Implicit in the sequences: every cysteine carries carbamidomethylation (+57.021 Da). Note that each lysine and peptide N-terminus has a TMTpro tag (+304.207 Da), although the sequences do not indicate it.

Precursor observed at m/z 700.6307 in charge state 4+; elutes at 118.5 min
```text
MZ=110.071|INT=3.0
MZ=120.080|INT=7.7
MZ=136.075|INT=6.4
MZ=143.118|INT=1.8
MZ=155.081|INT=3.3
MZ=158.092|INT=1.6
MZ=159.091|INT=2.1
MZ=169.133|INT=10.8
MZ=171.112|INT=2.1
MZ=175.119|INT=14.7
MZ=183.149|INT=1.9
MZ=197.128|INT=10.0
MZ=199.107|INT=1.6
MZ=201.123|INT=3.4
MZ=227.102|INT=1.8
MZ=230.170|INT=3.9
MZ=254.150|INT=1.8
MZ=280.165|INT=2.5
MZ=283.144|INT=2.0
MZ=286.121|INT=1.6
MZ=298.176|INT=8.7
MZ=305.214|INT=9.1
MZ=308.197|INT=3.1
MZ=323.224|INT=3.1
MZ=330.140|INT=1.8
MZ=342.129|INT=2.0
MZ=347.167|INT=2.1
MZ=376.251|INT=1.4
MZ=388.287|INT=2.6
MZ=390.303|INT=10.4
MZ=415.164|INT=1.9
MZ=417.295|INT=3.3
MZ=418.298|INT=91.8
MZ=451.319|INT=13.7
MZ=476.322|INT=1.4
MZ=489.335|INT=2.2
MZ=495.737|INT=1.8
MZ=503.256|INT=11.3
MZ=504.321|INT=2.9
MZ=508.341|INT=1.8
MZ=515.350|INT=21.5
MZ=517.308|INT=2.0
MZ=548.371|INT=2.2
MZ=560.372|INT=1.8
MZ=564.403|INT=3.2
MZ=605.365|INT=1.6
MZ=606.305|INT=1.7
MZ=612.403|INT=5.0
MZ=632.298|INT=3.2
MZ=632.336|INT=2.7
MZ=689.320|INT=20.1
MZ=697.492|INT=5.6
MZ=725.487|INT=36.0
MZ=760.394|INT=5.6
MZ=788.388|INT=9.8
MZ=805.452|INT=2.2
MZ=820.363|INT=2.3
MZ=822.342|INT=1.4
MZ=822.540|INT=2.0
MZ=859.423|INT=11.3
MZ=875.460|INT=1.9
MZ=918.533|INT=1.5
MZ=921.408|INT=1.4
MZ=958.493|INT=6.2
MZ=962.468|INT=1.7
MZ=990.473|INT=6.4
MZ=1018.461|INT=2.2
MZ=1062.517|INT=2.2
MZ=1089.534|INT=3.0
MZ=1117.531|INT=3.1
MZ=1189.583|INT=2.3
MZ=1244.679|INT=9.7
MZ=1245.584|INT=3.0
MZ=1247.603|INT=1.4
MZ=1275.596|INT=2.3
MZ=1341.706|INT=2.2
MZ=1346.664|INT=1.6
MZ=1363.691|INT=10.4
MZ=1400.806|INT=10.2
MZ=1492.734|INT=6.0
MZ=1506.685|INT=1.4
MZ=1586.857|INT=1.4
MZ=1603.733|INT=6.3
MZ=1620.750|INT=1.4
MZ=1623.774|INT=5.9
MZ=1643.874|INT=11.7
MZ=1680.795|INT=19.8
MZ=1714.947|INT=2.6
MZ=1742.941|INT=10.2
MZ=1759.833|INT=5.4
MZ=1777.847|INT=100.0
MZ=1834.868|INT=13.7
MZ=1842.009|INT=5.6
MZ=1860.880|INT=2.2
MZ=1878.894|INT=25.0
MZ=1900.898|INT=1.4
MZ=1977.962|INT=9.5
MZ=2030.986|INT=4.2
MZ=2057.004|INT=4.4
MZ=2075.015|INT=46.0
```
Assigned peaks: 175.119 -> y1 | 347.167 -> y3 | 503.256 -> y5 | 632.298 -> y6 | 689.320 -> y7 | 788.388 -> y8 | 859.423 -> y9 | 958.493 -> y10 | 1341.706 -> y15 | 1492.734 -> y16 | 1623.774 -> y17 | 1680.795 -> y18 | 1777.847 -> y19 | 1878.894 -> y20 | 1977.962 -> y21 | 2075.015 -> y22 | 418.298 -> b1 | 515.350 -> b2 | 612.403 -> b3 | 725.487 -> b4 | 822.540 -> b5 | 1586.857 -> b13 | 1643.874 -> b14 | 1742.941 -> b15 | 1842.009 -> b16 | 158.092 -> y1-NH3 | 330.140 -> y3-NH3 | 1759.833 -> y19-H2O | 1860.880 -> y20-H2O | 2057.004 -> y22-H2O | 390.303 -> a1 | 697.492 -> a4 | 1714.947 -> a15 | 143.118 -> int(VA-CO) | 155.081 -> int(PG) | 169.133 -> int(PV-CO) | 171.112 -> int(VA) | 197.128 -> int(PV) | 199.107 -> int(TP) | 201.123 -> int(VT) | 280.165 -> int(PVT-H2O) | 286.121 -> int(PGM) | 298.176 -> int(PVT) | 308.197 -> int(PPL) | 504.321 -> int(PPLPV) | 605.365 -> int(PPLPVT) | 305.214 -> intact tag
Leading candidate: LPPLPVTPGMEGAGVVVAVGEGVGDR + a sodium ion in place of a proton (+21.982 Da) (site open) - 0.90
From protein: Synaptic vesicle membrane protein VAT-1 homolog (Vat1, Q62465); Protein positions: 116-141; Protein's organism: Mus musculus; Precursor neutral mass: 2798.494 Da

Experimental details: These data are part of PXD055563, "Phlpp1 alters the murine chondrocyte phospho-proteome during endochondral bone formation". Taxon: Mus musculus. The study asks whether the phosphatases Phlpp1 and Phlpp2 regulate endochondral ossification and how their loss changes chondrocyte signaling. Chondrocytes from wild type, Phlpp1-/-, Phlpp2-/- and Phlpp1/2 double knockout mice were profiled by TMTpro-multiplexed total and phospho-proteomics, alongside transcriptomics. Sample details: material: chondrocytes; extract: total protein (unenriched); fraction: 09. The digestion used trypsin. Data acquired on Orbitrap Fusion Lumos.